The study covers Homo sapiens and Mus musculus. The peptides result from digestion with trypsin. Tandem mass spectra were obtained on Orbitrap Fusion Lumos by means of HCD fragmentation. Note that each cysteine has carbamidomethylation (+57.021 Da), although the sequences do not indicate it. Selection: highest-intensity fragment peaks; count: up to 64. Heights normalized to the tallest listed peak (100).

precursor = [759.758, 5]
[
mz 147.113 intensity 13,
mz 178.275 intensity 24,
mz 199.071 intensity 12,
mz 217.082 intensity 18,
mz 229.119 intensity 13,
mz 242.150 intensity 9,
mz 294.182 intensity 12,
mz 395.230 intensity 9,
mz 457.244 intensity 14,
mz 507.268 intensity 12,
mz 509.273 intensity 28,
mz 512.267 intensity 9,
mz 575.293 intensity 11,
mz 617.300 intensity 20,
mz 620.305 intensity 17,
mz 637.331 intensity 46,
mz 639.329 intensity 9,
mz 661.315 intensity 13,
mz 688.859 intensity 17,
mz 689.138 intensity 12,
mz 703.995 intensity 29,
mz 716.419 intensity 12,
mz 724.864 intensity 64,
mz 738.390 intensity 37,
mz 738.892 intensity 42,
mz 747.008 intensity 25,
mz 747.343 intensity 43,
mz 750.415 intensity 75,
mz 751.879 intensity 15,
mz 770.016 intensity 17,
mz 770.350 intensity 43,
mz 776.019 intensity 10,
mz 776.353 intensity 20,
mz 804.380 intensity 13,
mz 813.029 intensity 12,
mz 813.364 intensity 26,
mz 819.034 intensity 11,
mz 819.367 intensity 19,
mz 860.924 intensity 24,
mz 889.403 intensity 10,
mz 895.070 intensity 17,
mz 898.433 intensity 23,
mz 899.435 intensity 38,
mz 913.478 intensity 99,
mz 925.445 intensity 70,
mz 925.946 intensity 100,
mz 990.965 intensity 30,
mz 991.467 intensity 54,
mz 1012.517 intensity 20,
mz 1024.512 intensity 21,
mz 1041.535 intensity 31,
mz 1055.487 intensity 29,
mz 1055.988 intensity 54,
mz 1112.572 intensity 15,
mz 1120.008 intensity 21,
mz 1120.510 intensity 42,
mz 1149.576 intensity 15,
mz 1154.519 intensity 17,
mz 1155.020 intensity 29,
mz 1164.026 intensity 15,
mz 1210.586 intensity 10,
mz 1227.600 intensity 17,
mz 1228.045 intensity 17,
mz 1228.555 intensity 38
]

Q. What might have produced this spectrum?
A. YPLGHEVNHSRETSIEMEESELDAQYLQNTFK [confident]

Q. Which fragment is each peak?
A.
y1 147.113
y2 294.182
y3 395.230
y4 509.273
y5 637.331
y6 750.415
y7 913.478
y7 2+ 457.244
y8 1041.535
y9 1112.572
y10 1227.600
b14 2+ 804.380
b15 2+ 860.924
b16 2+ 925.445
b16 3+ 617.300
b17 2+ 990.965
b18 2+ 1055.487
b18 3+ 703.995
b19 2+ 1120.008
b19 3+ 747.008
b20 3+ 776.019
b21 2+ 1228.045
b21 3+ 819.034
b23 3+ 895.070
y5-NH3 620.305
y8-NH3 1024.512
y8-H2O 2+ 512.267
b20-H2O 2+ 1154.519
b20-NH3 2+ 1155.020
internal-ES-H2O 199.071
internal-ES 217.082
internal-EV 229.119
internal-LQ 242.150
b19 3+ iso1 747.343
b20 3+ iso1 776.353
b21 3+ iso1 819.367
b16 2+ iso1 925.946
b17 2+ iso1 991.467
b18 2+ iso1 1055.988
b19 2+ iso1 1120.510
b21 2+ iso1 1228.555

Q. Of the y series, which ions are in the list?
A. y1, y2, y3, y4, y5, y6, y7, y8, y9 and y10.

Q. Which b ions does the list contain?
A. b14, b15, b16, b17, b18, b19, b20, b21 and b23.